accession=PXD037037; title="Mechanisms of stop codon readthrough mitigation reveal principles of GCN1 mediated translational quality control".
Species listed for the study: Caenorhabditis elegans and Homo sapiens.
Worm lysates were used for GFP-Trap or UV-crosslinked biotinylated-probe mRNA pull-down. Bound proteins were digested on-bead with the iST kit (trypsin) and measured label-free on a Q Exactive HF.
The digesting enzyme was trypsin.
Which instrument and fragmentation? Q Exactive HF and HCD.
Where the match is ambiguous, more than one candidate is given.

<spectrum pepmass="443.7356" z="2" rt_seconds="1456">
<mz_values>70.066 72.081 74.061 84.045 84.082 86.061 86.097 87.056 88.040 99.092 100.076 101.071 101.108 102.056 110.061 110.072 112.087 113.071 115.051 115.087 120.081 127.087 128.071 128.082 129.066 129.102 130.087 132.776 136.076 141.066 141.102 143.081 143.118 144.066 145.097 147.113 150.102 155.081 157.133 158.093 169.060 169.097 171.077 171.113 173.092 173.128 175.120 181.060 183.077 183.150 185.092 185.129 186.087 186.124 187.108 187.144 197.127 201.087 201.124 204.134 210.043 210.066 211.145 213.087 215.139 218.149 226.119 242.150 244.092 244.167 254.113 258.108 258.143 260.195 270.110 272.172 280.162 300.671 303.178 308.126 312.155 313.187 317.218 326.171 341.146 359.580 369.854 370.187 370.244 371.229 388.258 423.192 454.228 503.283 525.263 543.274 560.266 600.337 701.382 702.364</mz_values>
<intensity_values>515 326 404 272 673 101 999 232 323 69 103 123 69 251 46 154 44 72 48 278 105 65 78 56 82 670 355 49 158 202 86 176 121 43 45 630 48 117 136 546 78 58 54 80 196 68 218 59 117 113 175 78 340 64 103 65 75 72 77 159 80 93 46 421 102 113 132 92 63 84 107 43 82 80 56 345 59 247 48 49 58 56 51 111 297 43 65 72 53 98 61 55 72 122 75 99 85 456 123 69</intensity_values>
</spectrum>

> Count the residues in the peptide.
A total of 8 residues.

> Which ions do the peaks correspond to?
147.113: y1+; 260.195: y2+; 388.258: y3+; 503.283: y4+; 600.337: y5+; 300.671: y5++; 701.382: y6+; 186.087: b2+; 129.102: y1-H2O+; 130.087: y1-NH3+; 370.244: y3-H2O+; 371.229: y3-NH3+; 169.060: b2-NH3+; 270.110: b3-NH3+; 87.056: a1+; 158.093: a2+; 341.146: int PDQ; 454.228: int PDQL; 70.066: P immonium; 74.061: T immonium; 84.045: Q-NH3 immonium; 84.082: K-NH3 immonium; 86.097: L/I immonium; 88.040: D immonium; 101.071: Q immonium; 101.108: K immonium

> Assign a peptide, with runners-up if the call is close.
NATPDQLK
Assignment confidence: 0.99